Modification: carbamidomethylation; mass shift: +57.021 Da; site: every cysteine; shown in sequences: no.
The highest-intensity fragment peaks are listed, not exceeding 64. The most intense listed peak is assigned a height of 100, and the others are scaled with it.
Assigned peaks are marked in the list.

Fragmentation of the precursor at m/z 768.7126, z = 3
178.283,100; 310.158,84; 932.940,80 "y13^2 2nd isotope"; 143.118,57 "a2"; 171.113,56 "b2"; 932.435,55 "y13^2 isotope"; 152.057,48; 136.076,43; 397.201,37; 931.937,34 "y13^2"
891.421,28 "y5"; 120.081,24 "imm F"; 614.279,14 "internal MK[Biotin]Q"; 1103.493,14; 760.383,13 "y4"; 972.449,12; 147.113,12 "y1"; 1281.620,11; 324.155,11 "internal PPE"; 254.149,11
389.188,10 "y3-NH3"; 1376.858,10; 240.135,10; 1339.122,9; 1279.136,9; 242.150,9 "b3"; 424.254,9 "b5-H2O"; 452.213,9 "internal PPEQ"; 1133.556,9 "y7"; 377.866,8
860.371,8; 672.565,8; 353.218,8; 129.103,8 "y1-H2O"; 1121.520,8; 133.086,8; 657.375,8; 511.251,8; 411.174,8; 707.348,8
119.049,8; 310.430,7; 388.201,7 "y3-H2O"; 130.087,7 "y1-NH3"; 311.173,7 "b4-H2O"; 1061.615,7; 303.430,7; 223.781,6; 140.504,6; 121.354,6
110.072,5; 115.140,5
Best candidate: AVASLPPEQMFELMK[Biotin]QMK, 0.35

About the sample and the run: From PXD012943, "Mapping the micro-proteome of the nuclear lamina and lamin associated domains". Sample organism: Mus musculus. Proteins were digested with trypsin. Which instrument and fragmentation? LTQ Orbitrap and HCD.